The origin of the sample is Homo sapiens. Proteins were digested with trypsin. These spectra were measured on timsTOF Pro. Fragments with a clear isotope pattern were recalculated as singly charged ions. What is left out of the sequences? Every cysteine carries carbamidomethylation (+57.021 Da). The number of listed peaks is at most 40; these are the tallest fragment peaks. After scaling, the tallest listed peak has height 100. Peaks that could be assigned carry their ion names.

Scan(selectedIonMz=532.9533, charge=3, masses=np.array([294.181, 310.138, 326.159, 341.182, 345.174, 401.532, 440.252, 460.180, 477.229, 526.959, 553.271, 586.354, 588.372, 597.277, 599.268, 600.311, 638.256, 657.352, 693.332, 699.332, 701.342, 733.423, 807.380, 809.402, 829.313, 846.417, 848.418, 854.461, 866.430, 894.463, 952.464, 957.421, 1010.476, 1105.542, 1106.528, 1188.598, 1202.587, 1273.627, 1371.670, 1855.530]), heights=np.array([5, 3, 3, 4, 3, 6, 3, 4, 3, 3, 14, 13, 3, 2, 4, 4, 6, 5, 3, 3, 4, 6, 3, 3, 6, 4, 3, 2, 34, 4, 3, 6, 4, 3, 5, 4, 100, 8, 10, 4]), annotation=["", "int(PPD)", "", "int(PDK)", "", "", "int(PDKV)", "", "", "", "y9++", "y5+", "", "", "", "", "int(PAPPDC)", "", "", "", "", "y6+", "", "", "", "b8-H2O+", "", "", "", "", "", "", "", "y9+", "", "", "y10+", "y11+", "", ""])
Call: ILPAPPDCFPDKVK (prob. 0.90)
PTMs: only the fixed ones
Molecular formula: C74H117N17O20S
Theoretical neutral mass: 1595.8382 Da
Matched intensity: 53%
Cleavages seen: 5 of 13
Protein: Filamin-C (FLNC, Q14315)
Location: 658-671
Species: Homo sapiens
Precursor neutral mass: 1595.838 Da
Termini: one end was not made by the enzyme
Order taken from the database: I1-P3, P6-C8, P10-K14